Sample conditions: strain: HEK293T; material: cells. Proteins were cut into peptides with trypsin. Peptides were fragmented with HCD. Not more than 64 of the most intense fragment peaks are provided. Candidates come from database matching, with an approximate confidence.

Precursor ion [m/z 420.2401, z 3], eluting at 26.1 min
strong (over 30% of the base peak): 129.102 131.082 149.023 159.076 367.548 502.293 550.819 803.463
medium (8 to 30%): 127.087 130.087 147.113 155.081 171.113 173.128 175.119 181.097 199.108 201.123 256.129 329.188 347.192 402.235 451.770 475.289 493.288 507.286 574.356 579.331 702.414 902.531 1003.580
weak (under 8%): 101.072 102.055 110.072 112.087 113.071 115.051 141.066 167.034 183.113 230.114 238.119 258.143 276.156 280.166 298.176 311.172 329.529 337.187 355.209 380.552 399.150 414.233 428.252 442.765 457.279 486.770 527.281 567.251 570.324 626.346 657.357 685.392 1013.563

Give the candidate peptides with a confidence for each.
{"TGPTVTQVKAEK": "99%"}

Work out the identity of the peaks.
y10+++ 367.548, y7 803.463, y9++ 502.293, b2 159.076, a2 131.082, y1-H2O 129.102, y10++ 550.819, int(TV-CO) 173.128, y7++ 402.235, y8++ 451.770, y1 147.113, y8 902.531, y3 347.192, int(PT-CO) 171.113, int(PT) 199.108, int(TV) 201.123, y5 574.356, y4 475.289, y6 702.414, int(GP-CO) 127.087, y9 1003.580, y9-H2O++ 493.288, y1-NH3 130.087, y11++ 579.331, int(PT-H2O) 181.097, int(GP) 155.081, b3 256.129, int(PTV-H2O) 280.166, immonium Q 101.072, int(TQ) 230.114, b3-H2O 238.119, y6-NH3 685.392, y11-H2O++ 570.324, immonium E 102.055, int(TV-H2O) 183.113, int(VTQV) 428.252, int(PTVTQ) 527.281, y4-H2O 457.279, y2 276.156, y2-H2O 258.143, parent-H2O+++ 414.233, y8-H2O++ 442.765, int(PTV) 298.176, b2-H2O 141.066